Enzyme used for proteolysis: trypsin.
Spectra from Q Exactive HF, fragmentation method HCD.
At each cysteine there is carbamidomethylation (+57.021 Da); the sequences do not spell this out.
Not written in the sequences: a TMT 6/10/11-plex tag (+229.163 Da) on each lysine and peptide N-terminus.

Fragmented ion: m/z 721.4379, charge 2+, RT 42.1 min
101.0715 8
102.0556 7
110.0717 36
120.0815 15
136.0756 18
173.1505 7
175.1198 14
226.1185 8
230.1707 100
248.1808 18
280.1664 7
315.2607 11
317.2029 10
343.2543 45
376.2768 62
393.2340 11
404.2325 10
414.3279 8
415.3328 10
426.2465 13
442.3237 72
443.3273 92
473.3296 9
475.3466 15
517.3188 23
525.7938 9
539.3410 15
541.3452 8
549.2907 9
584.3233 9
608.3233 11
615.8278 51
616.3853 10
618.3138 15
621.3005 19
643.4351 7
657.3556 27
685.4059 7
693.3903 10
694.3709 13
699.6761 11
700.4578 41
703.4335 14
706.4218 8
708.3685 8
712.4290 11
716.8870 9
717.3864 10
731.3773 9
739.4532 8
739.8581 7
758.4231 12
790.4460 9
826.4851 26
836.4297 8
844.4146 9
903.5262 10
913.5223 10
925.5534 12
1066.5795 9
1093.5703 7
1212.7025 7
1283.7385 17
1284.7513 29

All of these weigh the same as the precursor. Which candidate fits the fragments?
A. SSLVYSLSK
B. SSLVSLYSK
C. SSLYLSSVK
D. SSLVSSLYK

Answer: D
Matched fragment ions of the b and y series: 8 for A, 9 for B, 7 for C and 12 for D.

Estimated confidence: 0.99
Fragment assignments: 136.0756 (imm. Y), 230.1707 (tag ion), 317.2029 (b1), 376.2768 (y1), 404.2325 (b2), 517.3188 (b3), 539.3410 (y2), 616.3853 (b4), 685.4059 (b5-H2O), 712.4290 (prec-H2O²⁺), 739.4532 (y4), 790.4460 (b6), 826.4851 (y5), 903.5262 (b7), 925.5534 (y6), 1066.5795 (b8)